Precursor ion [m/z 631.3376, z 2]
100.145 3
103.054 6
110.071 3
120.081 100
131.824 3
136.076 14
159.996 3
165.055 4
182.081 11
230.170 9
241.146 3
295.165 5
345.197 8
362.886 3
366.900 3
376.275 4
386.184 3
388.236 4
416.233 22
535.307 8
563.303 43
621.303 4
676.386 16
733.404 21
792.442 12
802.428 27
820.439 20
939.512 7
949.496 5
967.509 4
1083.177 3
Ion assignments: 120.081 [immonium F] | 563.303 [b3] | 802.428 [b6-H2O] | 416.233 [b2] | 733.404 [b5] | 820.439 [b6] | 676.386 [b4] | 136.076 [immonium Y] | 792.442 [a6] | 182.081 [y1] | 230.170 [whole tag] | 535.307 [a3] | 345.197 [b1] | 939.512 [a7] | 295.165 [y2] | 949.496 [b7-H2O] | 967.509 [b7] | 388.236 [a2]
Sequences that fit: {"[TMT6plex]-DAFLGSFLY": 0.99}
Modifications: a TMT 6/10/11-plex tag on the N-terminus
Molecular formula: C59[13C]4H89N10[15N]O16
Error: +1.0 ppm
Matched intensity: 88%
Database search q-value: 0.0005
Protein: Albumin (ALB, P02769)
Organism: Bos taurus
Peptide ends: one end was not made by the enzyme
Residues the ladder does not order: none

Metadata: The sample originates from Bos taurus. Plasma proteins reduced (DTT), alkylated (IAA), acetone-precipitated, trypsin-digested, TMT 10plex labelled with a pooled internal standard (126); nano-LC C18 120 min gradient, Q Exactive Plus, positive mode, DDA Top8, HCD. The sample: strain: Holstein; material: blood plasma. The enzyme used for digestion was trypsin. The experiment used Q Exactive Plus as its mass spectrometer.